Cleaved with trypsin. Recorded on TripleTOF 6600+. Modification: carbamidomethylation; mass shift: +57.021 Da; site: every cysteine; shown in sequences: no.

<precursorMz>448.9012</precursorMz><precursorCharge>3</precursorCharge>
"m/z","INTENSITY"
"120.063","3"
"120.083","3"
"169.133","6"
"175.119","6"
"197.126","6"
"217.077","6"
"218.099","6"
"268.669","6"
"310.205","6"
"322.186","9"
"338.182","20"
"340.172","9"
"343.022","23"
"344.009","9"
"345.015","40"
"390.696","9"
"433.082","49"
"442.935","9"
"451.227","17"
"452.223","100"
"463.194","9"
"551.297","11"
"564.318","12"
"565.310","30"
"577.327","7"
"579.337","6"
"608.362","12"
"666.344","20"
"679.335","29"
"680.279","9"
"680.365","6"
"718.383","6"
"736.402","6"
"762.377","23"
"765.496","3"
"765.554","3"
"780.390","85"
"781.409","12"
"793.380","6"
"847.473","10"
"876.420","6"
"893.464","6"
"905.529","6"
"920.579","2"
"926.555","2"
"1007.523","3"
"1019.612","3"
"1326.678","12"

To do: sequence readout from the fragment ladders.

Given a precursor m/z of 448.9012 and a charge of 3+, the neutral mass equals 1343.682 Da.

y ions, from the C-terminus, starting at water plus a proton (19.018):
y1 175.119: +156.101 = R
y2 338.182: +163.063 = Y
y3 452.223: +114.041 = N
y4 565.310: +113.087 = L/I
y5 666.344: +101.034 = T
From the last y ion to the intact peptide (MH+): 678.35 = a gap of unknown composition

b series, N-terminal residue first, counted from a proton (1.007):
b 322.186: +321.179 = a gap of unknown composition
b 451.227: +129.041 = E
b 564.318: +113.091 = L/I
b 679.335: +115.017 = D
b 780.390: +101.055 = T
b 893.464: +113.074 = L/I
b 1007.523: +114.059 = N
The whole peptide (MH+ - H2O) lies 319.16 above the last b ion, matching a mass that would fit R + Y

Partial sequence: [321.179 Da]ELDTLNYR. I and L are not distinguished.

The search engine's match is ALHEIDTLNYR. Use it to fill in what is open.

- ALH: calculated 321.180, observed 321.179
Whole peptide: calculated 1343.683 Da, measured 1343.682.

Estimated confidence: 0.99
Peaks accounted for: 175.119 = y_1+ | 218.099 = y_3-NH3++ | 322.186 = b_3+ | 338.182 = y_2+ | 340.172 = b_6++ | 390.696 = b_7++ | 451.227 = b_4+ | 452.223 = y_3+ | 564.318 = b_5+ | 565.310 = y_4+ | 666.344 = y_5+ | 679.335 = b_6+ | 762.377 = b_7-H2O+ | 780.390 = b_7+ | 893.464 = b_8+ | 1007.523 = b_9+